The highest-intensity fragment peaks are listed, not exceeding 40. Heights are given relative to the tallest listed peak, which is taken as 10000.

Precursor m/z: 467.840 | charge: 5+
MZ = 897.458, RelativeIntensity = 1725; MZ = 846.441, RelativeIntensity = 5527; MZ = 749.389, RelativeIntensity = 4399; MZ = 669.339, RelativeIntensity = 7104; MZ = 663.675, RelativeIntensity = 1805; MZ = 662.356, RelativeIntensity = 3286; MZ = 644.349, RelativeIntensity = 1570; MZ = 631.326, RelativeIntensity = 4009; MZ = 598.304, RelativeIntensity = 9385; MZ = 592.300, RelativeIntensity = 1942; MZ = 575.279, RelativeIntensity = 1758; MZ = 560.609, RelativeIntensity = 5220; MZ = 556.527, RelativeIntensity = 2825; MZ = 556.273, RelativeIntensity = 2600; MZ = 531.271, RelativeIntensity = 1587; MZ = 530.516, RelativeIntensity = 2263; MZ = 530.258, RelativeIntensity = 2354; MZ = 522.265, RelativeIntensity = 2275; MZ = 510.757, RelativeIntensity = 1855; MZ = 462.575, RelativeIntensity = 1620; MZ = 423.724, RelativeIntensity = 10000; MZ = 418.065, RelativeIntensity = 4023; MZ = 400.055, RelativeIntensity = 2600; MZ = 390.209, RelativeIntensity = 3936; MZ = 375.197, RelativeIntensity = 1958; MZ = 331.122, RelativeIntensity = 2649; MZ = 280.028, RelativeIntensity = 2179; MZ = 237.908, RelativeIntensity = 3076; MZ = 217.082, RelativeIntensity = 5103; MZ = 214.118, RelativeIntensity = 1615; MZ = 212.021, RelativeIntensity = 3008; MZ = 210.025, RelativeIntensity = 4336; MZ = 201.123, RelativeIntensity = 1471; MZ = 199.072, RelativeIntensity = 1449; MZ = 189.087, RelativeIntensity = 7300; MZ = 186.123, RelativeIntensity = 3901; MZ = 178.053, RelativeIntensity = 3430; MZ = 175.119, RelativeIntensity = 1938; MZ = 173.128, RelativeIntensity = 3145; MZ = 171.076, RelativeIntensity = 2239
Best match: LSENVIDRMKESSPSGSKSQR
Est. probability: 99%
Mods: none
Residues whose order the peaks leave open: L1-S2, R8-K10, G16-K18, S19-Q20
Ions assigned: y1 (175.12) | y3 (390.21) | y6 (662.36) | y7 (749.39) | y7++ (375.20) | y8 (846.44) | y8++ (423.72) | y10++ (510.76) | y11++ (575.28) | y14+++ (522.27) | y15+++ (560.61) | y16+++ (598.30) | y17+++ (631.33) | y18+++ (669.34) | b2 (201.12) | y6-H2O (644.35) | a2 (173.13) | internal NV-CO (186.12) | internal SE-CO (189.09) | internal SE-H2O (199.07) | internal NV (214.12) | internal SE (217.08) | internal SEN (331.12) | internal DRMK (531.27)

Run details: The study's record names Homo sapiens and Mus musculus. Proteins were cut into peptides with trypsin. The experiment used Q Exactive as its mass spectrometer.